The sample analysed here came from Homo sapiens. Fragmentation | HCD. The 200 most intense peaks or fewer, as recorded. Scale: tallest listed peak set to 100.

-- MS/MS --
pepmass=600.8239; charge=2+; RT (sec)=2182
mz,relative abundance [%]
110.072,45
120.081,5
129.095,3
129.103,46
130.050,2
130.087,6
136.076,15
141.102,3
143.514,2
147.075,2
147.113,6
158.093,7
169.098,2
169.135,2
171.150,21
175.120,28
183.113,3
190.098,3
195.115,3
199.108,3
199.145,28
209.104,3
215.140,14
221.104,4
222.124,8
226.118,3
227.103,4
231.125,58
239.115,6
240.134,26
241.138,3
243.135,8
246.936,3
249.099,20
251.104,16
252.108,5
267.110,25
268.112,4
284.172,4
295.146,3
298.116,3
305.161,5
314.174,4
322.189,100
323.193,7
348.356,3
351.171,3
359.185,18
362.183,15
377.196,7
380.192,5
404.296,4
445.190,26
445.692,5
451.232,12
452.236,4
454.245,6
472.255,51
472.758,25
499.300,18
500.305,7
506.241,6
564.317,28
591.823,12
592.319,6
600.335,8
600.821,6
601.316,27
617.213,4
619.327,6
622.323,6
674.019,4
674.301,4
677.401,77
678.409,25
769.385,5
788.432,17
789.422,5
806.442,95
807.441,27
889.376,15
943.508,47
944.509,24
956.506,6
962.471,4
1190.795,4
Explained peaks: y1 +R at 175.120, y2 +F at 322.189, y3 +E at 451.232, y4 +I at 564.317, y5 +L at 677.401, y6 +E at 806.442, y7 +H at 943.508, y7++ at 472.255, y1-NH3 at 158.093, y2-NH3 at 305.161, y6-H2O at 788.432, y6-NH3 at 789.422, b2-H2O at 240.134, b3-H2O at 377.196, b4-H2O at 506.241, b5-H2O at 619.327, prec-H2O++ at 591.823, prec++ at 600.821, int. EL-CO at 215.140, int. HE-CO at 239.115, int. EL at 243.135, int. HE-H2O at 249.099, int. HE at 267.110, int. HEL-H2O at 362.183, int. HEL at 380.192, imm H at 110.072, imm F at 120.081, b2-H2O iso1 at 241.138, int. HE iso1 at 268.112, y2 iso1 at 323.193, y3 iso1 at 452.236, y7++ iso1 at 472.758, prec-H2O++ iso1 at 592.319, y5 iso1 at 678.409, y6 iso1 at 807.441, y7 iso1 at 944.509
Candidates, best first:
1. EKHELIEFR (confident)
PTMs: none; Formula: C54H85N15O16; Theoretical neutral mass: 1199.6299 Da; Error: +2.8 ppm; Matched intensity: 65%; Bonds covered: 7 of 8